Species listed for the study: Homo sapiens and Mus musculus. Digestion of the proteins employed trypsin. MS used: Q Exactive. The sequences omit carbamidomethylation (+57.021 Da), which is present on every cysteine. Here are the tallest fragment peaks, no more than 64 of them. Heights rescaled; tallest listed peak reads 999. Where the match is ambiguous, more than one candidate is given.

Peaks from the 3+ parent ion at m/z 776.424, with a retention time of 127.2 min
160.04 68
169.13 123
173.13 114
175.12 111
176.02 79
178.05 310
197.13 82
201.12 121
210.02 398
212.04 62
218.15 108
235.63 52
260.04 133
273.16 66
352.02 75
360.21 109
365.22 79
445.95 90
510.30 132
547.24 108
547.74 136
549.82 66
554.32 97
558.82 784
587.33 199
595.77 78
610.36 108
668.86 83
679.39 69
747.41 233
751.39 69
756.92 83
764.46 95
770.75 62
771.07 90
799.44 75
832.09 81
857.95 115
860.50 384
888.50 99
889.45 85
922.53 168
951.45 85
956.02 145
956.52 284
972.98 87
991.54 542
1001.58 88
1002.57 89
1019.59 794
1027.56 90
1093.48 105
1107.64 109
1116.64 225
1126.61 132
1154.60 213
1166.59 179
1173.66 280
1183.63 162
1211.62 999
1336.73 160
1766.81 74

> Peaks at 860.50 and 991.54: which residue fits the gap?
Spacing 131.04 -> methionine (M), residue mass 131.04.

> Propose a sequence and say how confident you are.
SLYRNILMYGPPGTGKTLFAK 99%

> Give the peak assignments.
1211.62 b10, 1019.59 y10, 558.82 y11++, 991.54 b8, 860.50 b7, 1173.66 y12, 747.41 b6, 1116.64 y11, 1154.60 b9, 587.33 y12++, 922.53 y9, 1183.63 a10, 1336.73 y13, 1126.61 a9, 510.30 y10++, 201.12 b2, 173.13 a2, 218.15 y2, 764.46 y7, 1002.57 y10-NH3, 1001.58 y10-H2O, 668.86 y13++, 365.22 y3, 549.82 y11-H2O++, 770.75 p-NH3+++

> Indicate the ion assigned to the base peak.
mz=1211.62; ion=b10; description=the first 10 residues (SLYRNILMYG), charge 1+

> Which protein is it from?
ATPase family AAA domain-containing protein 3A (ATAD3A, Q9NVI7, Homo sapiens), residues 343 to 363.

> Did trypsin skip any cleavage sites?
2 in total, after R4 and K16.